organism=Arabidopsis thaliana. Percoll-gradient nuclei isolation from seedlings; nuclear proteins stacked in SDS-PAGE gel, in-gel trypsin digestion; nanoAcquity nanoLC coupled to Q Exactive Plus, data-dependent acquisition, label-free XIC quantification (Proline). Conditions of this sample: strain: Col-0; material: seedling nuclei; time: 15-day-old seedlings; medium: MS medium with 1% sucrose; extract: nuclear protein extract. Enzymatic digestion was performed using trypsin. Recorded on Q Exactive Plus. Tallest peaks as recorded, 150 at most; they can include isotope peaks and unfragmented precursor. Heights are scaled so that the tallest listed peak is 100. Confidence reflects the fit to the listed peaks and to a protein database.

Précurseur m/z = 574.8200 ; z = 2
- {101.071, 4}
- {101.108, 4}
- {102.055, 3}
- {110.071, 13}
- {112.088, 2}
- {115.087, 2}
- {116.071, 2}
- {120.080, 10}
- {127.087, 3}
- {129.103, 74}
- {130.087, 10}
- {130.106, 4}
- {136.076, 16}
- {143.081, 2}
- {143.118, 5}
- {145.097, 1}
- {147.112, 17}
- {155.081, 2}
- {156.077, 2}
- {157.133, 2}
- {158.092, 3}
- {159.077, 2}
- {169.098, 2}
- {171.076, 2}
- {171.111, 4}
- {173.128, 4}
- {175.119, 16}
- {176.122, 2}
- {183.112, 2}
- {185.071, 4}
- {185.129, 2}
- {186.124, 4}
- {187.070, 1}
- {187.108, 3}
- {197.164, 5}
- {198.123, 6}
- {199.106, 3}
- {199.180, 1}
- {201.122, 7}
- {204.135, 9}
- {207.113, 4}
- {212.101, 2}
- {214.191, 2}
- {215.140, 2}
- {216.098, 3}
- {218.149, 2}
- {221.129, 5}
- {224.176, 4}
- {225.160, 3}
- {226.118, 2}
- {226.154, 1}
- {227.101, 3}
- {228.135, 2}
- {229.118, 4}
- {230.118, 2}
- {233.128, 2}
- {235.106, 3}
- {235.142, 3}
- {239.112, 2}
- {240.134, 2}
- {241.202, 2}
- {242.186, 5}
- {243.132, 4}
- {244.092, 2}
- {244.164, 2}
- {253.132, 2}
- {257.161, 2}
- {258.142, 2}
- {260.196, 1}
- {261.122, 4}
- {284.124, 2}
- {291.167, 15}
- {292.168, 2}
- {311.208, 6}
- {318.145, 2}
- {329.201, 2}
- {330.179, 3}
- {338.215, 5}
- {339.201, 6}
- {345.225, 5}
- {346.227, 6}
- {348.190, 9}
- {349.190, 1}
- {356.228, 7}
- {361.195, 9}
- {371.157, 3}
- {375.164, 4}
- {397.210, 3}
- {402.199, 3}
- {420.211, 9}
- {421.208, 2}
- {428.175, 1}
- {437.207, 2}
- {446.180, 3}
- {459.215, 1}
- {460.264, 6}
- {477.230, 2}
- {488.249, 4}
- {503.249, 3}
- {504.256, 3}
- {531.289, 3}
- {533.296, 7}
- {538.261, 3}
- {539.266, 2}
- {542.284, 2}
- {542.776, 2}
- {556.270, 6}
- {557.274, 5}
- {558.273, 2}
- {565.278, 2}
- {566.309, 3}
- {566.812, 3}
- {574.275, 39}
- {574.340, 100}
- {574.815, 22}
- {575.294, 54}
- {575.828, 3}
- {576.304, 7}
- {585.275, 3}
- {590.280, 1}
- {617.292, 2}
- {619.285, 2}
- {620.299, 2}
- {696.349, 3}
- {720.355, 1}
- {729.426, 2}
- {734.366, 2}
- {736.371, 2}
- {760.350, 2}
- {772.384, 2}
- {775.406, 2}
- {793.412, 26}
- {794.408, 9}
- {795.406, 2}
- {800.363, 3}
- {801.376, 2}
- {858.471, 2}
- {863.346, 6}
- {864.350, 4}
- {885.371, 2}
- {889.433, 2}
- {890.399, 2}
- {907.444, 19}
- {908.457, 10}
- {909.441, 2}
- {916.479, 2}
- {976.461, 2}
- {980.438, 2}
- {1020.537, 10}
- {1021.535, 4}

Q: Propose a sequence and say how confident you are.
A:
  KLNPYIESGK [secure, 99%]

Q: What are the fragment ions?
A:
y(1)	147.11
y(2)	204.14
y(3)	291.17
y(4)	420.21
y(5)	533.30
y(6)	696.35
y(7)	793.41
y(7)^2	397.21
y(8)	907.44
y(9)	1020.54
b(2)	242.19
b(3)	356.23
b(6)	729.43
b(7)	858.47
y(1)-H2O	129.10
y(1)-NH3	130.09
y(2)-H2O	186.12
y(2)-NH3	187.11
y(4)-H2O	402.20
y(5)-H2O^2	258.14
y(7)-H2O	775.41
y(8)-H2O	889.43
b(2)-H2O	224.18
b(2)-NH3	225.16
b(3)-H2O	338.22
b(3)-NH3	339.20
a(1)	101.11
a(2)	214.19
p-NH3^2	566.31
int(NPY)	375.16
int(LNPY)	488.25
int(PYIE)	503.25
int(PYIES)	590.28
E immonium	102.06
Y immonium	136.08
y(1)-H2O M+1	130.11
y(3) M+1	292.17
p-NH3^2 M+1	566.81
y(7) M+1	794.41
y(7) M+2	795.41
y(9) M+1	1021.54